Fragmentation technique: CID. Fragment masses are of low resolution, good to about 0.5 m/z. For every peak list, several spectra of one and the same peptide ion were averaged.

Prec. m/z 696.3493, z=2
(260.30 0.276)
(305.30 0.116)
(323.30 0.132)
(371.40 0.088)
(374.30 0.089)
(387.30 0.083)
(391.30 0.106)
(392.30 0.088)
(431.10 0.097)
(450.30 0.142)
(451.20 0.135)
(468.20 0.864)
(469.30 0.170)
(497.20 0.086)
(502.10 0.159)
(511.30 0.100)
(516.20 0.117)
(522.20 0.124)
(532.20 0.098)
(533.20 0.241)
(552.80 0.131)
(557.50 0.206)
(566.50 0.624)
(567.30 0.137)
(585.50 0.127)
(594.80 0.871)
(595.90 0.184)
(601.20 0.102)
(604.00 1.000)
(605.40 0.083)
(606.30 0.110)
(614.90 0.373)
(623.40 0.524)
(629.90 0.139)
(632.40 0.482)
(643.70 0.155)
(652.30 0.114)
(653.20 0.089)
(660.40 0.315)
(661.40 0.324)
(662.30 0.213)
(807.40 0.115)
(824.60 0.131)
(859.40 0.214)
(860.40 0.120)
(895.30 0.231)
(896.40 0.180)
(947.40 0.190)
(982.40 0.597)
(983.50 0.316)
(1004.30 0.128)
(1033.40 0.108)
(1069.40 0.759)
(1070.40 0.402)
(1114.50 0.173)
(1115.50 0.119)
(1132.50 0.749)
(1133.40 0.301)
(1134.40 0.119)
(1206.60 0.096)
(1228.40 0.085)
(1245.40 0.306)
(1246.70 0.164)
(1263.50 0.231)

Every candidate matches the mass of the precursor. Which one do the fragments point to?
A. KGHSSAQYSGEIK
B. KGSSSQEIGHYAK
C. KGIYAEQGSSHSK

A

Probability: 0.99
Ions assigned:
- 260.30: y2
- 323.30: b3
- 497.20: b5
- 516.20: y5-NH3
- 533.20: y5
- 604.00: y11++
- 623.40: b12++ or y12-H2O++
- 632.40: y12++
- 807.40: y7-NH3
- 859.40: b8
- 860.40: b8 13C
- 895.30: y8
- 982.40: y9
- 983.50: y9 13C
- 1069.40: y10
- 1070.40: y10 13C
- 1114.50: b11-H2O
- 1115.50: b11-H2O 13C
- 1132.50: b11
- 1133.40: b11 13C
- 1206.60: y11
- 1228.40: b12-NH3
- 1245.40: b12
- 1263.50: y12